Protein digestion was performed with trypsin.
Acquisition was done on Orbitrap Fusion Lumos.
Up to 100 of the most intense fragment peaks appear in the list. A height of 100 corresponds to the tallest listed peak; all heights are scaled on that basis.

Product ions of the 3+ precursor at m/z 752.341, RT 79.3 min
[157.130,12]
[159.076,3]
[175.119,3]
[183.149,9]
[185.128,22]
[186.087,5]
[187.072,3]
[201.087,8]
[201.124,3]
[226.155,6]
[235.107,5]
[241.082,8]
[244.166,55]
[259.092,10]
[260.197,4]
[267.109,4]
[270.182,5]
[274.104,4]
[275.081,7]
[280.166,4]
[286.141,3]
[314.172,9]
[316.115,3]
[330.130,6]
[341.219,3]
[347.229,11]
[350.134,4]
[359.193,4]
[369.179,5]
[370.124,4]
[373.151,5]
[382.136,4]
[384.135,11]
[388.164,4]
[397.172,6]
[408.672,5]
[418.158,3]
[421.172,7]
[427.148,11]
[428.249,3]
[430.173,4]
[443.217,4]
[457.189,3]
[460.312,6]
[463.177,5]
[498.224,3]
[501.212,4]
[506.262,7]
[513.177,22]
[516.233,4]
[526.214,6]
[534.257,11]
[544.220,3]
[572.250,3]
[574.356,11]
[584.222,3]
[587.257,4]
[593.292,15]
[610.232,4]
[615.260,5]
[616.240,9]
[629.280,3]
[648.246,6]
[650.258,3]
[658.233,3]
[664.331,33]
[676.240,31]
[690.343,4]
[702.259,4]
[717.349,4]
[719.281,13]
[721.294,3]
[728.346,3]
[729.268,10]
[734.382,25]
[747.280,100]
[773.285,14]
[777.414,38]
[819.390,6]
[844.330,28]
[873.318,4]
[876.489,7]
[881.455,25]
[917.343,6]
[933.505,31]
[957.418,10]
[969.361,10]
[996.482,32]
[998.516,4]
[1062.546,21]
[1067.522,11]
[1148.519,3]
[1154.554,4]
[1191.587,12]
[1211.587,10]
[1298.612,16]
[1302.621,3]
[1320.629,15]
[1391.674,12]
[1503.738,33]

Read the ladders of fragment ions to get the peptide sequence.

A neutral mass of 2254.001 Da follows from the precursor at m/z 752.341 with charge 3+.

y ions read from the C-terminal end; the starting point is water plus a proton (19.018):
y2 260.197: +241.179 = a gap consistent with K + L/I
y3 347.229: +87.032 = S
y4 460.312: +113.083 = L/I
y5 574.356: +114.044 = N
y6 734.382: +160.026 = C(+57.02)
y7 881.455: +147.073 = F
y8 996.482: +115.027 = D
y9 1067.522: +71.040 = A
y10 1154.554: +87.032 = S
y11 1211.587: +57.033 = G
y12 1298.612: +87.025 = S
Whole peptide (MH+) minus the last y ion: 956.40 = a gap, left open

b ladder (N-terminus first), start = proton (1.007):
b ion 384.135: +383.128 = a gap, left open
b ion 513.177: +129.042 = E
b ion 676.240: +163.063 = Y
b ion 747.280: +71.040 = A
b ion 844.330: +97.050 = P
b ion 957.418: +113.088 = L/I

Combined: {383.128}EYAPLSGSADFC(+57.02)NLS{241.179}. These steps give only the mass of each gap. Read L as L or I.

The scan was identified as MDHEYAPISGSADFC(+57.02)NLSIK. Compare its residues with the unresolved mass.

383.128: MDH, 383.126 by calculation
241.179: IK, 241.179 by calculation
Calculated mass 2254.003 Da; observed 2254.001 Da.

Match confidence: 99%
Marked peaks: 260.197 -> y2; 347.229 -> y3; 460.312 -> y4; 574.356 -> y5; 734.382 -> y6; 881.455 -> y7; 996.482 -> y8; 1067.522 -> y9; 534.257 -> y9 2+; 1154.554 -> y10; 1211.587 -> y11; 1298.612 -> y12; 384.135 -> b3; 513.177 -> b4; 676.240 -> b5; 747.280 -> b6; 844.330 -> b7; 957.418 -> b8; 658.233 -> b5-H2O; 729.268 -> b6-H2O; 648.246 -> a5; 719.281 -> a6; 274.104 -> int(SAD); 382.136 -> int(DHE); 388.164 -> int(C(+57.02)NL); 421.172 -> int(SADF); 428.249 -> int(NLSI); 430.173 -> int(HEY); 501.212 -> int(HEYA)